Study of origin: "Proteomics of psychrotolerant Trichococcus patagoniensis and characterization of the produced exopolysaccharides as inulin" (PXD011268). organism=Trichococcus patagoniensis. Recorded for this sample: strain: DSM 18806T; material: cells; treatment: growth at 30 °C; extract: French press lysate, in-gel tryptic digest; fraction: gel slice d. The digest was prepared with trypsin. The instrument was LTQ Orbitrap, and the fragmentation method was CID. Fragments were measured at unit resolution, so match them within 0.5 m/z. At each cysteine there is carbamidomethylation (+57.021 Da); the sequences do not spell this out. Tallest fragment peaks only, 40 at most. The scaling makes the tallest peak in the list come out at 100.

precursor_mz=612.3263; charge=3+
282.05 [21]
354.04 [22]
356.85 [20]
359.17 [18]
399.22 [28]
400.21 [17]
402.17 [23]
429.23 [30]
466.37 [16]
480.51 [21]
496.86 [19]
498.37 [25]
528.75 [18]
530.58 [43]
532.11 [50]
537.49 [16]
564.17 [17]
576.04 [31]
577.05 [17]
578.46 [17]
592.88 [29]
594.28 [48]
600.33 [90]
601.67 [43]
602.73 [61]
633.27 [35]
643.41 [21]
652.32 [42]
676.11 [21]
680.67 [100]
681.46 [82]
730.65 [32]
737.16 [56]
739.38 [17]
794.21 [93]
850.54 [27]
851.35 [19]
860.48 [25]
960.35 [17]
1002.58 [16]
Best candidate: SGGGVRLGFEGGQTPLFR [90%]
Elemental formula: C81H127N25O24 | Mass error: +4.6 ppm | Bond coverage: 4 of 17
Matched peaks: b12-H2O++ at 528.75 | y4 at 532.11 | b13-H2O++ at 592.88 | b13++ at 601.67 | y5 at 633.27 | b14-H2O++ at 643.41 | b14++ at 652.32 | y13++ at 739.38 | b10 at 960.35